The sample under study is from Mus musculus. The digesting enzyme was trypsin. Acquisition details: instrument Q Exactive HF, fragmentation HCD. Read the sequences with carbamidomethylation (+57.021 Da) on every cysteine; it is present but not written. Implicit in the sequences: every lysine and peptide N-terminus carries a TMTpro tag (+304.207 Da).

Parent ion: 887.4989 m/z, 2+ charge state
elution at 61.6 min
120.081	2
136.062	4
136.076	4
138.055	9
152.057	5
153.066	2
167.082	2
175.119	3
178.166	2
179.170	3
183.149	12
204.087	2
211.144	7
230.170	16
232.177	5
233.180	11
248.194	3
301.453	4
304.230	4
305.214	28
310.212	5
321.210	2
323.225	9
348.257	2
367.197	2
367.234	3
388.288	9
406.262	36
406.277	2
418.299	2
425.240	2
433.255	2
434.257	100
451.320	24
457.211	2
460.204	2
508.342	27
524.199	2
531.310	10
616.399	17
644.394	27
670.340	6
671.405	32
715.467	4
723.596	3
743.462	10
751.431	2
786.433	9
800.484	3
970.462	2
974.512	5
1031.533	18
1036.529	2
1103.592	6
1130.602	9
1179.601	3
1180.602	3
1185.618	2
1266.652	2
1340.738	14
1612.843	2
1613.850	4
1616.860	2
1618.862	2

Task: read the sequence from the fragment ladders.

The precursor's neutral mass is 1772.983 Da, given m/z 887.4989 and charge 2+.

From the C-terminus, the y series, with water plus one proton (19.018) as its origin:
y1 451.320: +432.302 = K(+304.21)
y2 508.342: +57.022 = G
y3 671.405: +163.063 = Y
y4 786.433: +115.028 = D
y6 974.512: +188.079 = a gap consistent with G + M, or S + T
y7 1031.533: +57.021 = G
y8 1130.602: +99.069 = V
y10 1340.738: +210.136 = a gap consistent with L/I + P
Last y ion to MH+: 433.25 = E with the terminal +304.21

The b ions, taken from the N-terminus, build up from a proton (1.007):
b1 434.257: +433.250 = E with the terminal +304.21
b2 531.310: +97.053 = P
b3 644.394: +113.084 = L/I
b4 743.462: +99.068 = V
b5 800.484: +57.022 = G
b(n) 1103.592: +303.108 = a gap, left open
b(n) 1266.652: +163.060 = Y
From the end of the b ladder to the whole peptide (MH+, less water): 489.33 = a gap consistent with G + K(+304.21)

Reading, N- to C-terminus: EPLVG{188.079}DYGK (unresolved stretches are given as masses). L = Leu or Ile.

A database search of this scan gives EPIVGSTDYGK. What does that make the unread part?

The gap of 188.079 is ST, calculated 188.080.
Total: 1772.981 Da calculated, 1772.983 Da from the precursor.

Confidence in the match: 0.99
Fragment matches:
m/z 136.08: Y immonium
m/z 183.15: int(PI-CO)
m/z 211.14: int(PI)
m/z 305.21: tag ion
m/z 310.21: int(PIV)
m/z 367.23: int(PIVG)
m/z 406.26: a1
m/z 434.26: b1
m/z 451.32: y1
m/z 508.34: y2
m/z 531.31: b2
m/z 616.40: a3
m/z 644.39: b3
m/z 671.41: y3
m/z 715.47: a4
m/z 743.46: b4
m/z 786.43: y4
m/z 800.48: b5
m/z 974.51: y6
m/z 1031.53: y7
m/z 1103.59: b8
m/z 1130.60: y8
m/z 1266.65: b9
m/z 1340.74: y10